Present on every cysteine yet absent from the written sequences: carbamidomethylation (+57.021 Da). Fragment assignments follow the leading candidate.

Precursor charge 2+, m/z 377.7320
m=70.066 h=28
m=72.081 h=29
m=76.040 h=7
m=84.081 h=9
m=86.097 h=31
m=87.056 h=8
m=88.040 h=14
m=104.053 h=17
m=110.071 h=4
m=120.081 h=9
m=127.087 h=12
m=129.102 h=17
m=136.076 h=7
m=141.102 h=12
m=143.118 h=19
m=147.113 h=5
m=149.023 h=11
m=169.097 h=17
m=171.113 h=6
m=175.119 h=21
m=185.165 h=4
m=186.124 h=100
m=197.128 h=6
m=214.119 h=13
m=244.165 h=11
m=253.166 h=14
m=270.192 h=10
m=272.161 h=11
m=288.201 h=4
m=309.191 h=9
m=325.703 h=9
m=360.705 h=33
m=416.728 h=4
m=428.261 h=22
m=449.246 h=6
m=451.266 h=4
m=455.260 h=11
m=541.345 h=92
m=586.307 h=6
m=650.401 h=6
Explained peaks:
- 76.040: y1
- 272.161: y3
- 428.261: y4
- 541.345: y5
- 214.119: b2
- 309.191: b3-H2O
- 87.056: a1
- 186.124: a2
- 197.128: int. PV
- 270.192: int. LR
- 70.066: imm P
- 72.081: imm V
- 86.097: imm L/I
Sequence: NVLRPVG, probability 95%
Molecular formula: C33H59N11O9
Monoisotopic mass: 753.4497 Da
Protein's organism: Frankia alni

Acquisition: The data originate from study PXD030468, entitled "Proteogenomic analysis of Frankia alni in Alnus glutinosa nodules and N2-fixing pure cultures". The sample material stems from Frankia alni. Pellets lysed in LDS buffer with bead-beating, short SDS-PAGE, single-band in-gel reduction, iodoacetamide alkylation and trypsin digestion. NanoLC C18 60 min gradient on a Q Exactive HF, Top20 data-dependent acquisition, spectral counting. Sample conditions: strain: ACN14a. The proteins underwent trypsin digestion. Acquired on Q Exactive HF.